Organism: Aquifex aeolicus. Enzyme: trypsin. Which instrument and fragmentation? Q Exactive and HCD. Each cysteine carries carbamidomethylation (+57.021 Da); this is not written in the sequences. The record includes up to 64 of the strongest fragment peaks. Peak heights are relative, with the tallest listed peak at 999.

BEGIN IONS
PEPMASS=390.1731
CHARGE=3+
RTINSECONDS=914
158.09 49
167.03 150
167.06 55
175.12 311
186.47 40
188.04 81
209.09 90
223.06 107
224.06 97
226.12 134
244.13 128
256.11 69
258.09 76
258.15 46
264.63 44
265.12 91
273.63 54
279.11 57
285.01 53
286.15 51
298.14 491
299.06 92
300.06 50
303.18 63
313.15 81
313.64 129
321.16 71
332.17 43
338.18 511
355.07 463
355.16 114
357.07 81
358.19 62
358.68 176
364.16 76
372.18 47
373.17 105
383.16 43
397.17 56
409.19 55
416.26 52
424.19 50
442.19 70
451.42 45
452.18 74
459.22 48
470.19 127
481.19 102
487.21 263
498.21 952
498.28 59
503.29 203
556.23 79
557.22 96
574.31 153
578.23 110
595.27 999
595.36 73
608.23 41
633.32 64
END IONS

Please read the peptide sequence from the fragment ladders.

The precursor m/z of 390.1731 at charge 3+ translates to a neutral mass of 1167.497 Da.

y ladder, read from the C-terminal end, beginning with water plus a proton (19.018):
y1 175.12: +156.10 = R
y2 338.18: +163.06 = Y
y3 498.21: +160.03 = C(+57.02)
y4 595.27: +97.06 = P
From: last y ion; to: whole peptide (MH+); difference: 573.23 = a gap (residues unknown)

In the b series, reading runs from the N-terminus and begins at a proton (1.007):
b2 244.13: +243.12 = a gap, perhaps D + K, or R + S
b3 373.17: +129.04 = E
b4 487.21: +114.04 = N

Joining the ladders at b 487.21 and y 595.27: 87.03 = S

The steps fix [243.12]ENSPCYR, where a mass stands for residues that they leave open.

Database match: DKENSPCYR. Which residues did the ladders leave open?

243.12: DK, 243.122 by calculation
The peptide's calculated mass is 1167.498 Da.

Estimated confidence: 0.99
Assigned peaks: 175.12 y1 +R | 338.18 y2 +Y | 498.21 y3 +C | 595.27 y4 +P | 298.14 y4++ | 244.13 b2 +DK | 373.17 b3 +E | 487.21 b4 +N | 158.09 y1-NH3 | 321.16 y2-NH3 | 481.19 y3-NH3 | 578.23 y4-NH3 | 226.12 b2-H2O | 355.16 b3-H2O | 470.19 b4-NH3 | 556.23 b5-H2O | 557.22 b5-NH3 | 279.11 b5-NH3++ | 459.22 a4 | 258.09 int(PC) | 258.15 int(KE) | 372.18 int(KEN)